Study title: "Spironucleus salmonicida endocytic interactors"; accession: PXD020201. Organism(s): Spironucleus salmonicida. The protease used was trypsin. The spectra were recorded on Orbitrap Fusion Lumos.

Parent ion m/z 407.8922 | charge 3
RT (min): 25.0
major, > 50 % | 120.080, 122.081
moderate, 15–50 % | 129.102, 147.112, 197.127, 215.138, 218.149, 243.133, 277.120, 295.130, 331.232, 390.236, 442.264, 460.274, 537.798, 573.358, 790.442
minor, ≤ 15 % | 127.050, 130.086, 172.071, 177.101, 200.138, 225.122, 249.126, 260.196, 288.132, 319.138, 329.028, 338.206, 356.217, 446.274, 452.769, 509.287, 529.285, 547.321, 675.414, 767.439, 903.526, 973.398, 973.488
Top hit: FGNIDKTWIK
Match confidence: 99%
Next best: nothing close
Calculated monoisotopic mass: 1220.6554 Da | Explained intensity: 37% | Bond coverage: 9 of 9 | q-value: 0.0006 | Measured neutral mass: 1220.655 Da
Ions assigned: {"y_1": 147.112, "y_2": 260.196, "y_3": 446.274, "y_4": 547.321, "y_5": 675.414, "y_6": 790.442, "y_7": 903.526, "y_8^2": 509.287, "y_9^2": 537.798, "b_3": 319.138, "y_1-H2O": 129.102, "y_1-NH3": 130.086, "y_9-NH3^2": 529.285, "a_2": 177.101, "imm. F": 120.080}